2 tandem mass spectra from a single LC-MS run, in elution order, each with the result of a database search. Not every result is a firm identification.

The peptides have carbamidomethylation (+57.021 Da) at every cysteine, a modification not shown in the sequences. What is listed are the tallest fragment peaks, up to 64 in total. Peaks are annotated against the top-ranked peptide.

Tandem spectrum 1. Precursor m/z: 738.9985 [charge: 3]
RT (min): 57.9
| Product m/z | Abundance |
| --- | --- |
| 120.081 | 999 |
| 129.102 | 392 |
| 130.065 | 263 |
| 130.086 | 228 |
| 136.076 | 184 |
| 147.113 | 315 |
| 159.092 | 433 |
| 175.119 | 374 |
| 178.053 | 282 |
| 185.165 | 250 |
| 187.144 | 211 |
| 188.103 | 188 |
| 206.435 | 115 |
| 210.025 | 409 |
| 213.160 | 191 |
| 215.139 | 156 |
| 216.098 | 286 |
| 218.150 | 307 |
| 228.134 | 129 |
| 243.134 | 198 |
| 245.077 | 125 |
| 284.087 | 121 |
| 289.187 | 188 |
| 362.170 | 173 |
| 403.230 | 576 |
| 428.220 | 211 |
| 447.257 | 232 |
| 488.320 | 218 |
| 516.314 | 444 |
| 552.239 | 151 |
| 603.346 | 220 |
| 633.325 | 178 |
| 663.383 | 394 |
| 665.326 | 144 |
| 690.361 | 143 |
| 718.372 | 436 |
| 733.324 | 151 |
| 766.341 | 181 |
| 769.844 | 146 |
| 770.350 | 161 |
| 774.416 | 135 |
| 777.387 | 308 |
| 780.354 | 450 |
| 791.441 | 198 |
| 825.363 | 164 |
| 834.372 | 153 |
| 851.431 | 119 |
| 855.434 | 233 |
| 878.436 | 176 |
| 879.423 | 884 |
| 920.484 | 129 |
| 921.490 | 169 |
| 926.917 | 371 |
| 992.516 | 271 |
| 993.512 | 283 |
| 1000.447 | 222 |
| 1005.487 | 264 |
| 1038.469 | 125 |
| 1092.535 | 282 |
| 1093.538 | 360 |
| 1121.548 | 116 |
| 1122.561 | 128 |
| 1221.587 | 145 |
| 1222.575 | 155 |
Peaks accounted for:
F immonium: 120.081
y6: 718.372
W immonium: 159.092
y1: 175.119
y15²⁺: 926.917
b2: 216.098
y7: 855.434
y16²⁺: 1000.447
y5: 603.346
y4: 488.320
y7²⁺: 428.220
a2: 188.103
y14-NH3²⁺: 825.363
y13²⁺ iso1: 770.350
p-NH3³⁺: 733.324
y13²⁺: 769.844
Peptide call: NTFWQGDIDNFHDDVTLR with a sodium ion in place of a proton (+21.982 Da); the site is not settled
Reliability: weak, 40%

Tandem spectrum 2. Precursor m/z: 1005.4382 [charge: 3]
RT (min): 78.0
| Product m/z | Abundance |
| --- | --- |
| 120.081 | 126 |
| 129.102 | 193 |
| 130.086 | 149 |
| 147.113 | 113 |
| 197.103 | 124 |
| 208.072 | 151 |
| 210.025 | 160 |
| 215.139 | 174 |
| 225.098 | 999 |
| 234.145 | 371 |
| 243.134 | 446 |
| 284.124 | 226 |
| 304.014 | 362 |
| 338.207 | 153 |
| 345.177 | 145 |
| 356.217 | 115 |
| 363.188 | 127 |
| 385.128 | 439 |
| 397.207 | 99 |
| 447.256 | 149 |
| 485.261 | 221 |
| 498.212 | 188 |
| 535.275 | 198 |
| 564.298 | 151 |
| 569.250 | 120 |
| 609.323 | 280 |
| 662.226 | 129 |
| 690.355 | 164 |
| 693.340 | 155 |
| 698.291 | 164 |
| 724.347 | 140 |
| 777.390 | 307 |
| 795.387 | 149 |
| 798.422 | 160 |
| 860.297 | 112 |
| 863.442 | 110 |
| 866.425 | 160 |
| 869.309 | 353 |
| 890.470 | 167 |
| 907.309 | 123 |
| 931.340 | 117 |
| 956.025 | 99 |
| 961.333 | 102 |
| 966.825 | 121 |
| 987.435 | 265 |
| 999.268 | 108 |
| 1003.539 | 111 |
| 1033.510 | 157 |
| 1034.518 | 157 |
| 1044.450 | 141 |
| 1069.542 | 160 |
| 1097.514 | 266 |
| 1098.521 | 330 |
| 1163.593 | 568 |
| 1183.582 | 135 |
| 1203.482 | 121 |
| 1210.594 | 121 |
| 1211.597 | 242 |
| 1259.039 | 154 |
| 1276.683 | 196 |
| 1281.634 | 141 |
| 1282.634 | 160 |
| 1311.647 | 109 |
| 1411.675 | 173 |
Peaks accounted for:
b2: 225.098
y11: 1163.593
b3: 385.128
y2: 234.145
y5: 609.323
internal PAD: 284.124
y12: 1276.683
y1-H2O: 129.102
b4: 498.212
b6: 698.291
y8: 866.425
y23²⁺: 1259.039
y1-NH3: 130.086
y7: 795.387
y3-H2O: 345.177
y6: 724.347
y3: 363.188
F immonium: 120.081
a2: 197.103
b22²⁺: 1203.482
b5: 569.250
y1: 147.113
internal PADL: 397.207
Peptide call: SHCIAEVENDEM(ox)PADLPSLAADFVESK, carrying an aluminium ion in place of three protons (+23.958 Da) at an undetermined site
Reliability: strong, 90%

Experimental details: Origin (species): Homo sapiens. Single-cell label-free proteomics compared human oocytes at the germinal vesicle (immature) stage with metaphase II oocytes matured in vitro or in vivo, to describe protein changes during maturation and heterogeneity of in vitro matured oocytes. Several oocytes were often taken from the same donor. Experimental condition: material: oocyte (single cell); time: germinal vesicle stage; treatment: none (immature). Digest: trypsin. The mass spectrometer used was Q Exactive HF, with HCD as the fragmentation method.